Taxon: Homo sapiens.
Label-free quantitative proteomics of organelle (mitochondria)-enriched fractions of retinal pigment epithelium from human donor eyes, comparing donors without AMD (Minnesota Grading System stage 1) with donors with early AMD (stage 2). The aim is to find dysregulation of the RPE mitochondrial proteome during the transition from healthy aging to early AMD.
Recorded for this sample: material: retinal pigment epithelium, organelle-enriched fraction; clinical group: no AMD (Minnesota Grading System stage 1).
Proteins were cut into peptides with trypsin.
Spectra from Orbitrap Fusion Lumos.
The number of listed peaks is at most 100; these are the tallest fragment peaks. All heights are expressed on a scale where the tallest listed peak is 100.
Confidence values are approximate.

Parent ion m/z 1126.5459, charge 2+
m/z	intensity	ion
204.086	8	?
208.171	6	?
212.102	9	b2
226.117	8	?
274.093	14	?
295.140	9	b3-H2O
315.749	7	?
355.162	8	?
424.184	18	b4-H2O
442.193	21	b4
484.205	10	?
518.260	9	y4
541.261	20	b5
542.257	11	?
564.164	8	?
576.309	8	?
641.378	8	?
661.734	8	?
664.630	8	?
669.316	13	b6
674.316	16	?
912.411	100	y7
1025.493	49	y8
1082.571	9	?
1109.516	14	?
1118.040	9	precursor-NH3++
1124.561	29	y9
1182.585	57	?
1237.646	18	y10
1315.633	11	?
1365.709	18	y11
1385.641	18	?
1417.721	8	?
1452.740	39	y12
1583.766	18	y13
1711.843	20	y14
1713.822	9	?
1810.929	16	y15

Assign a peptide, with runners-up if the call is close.
1. NPTEVQMSQLVLPC[Carbamidomethyl]HTNQR, 99%

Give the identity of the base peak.
Ion: y7. m/z: 912.411. Corresponds to the last 7 residues (PCHTNQR), charge 1+.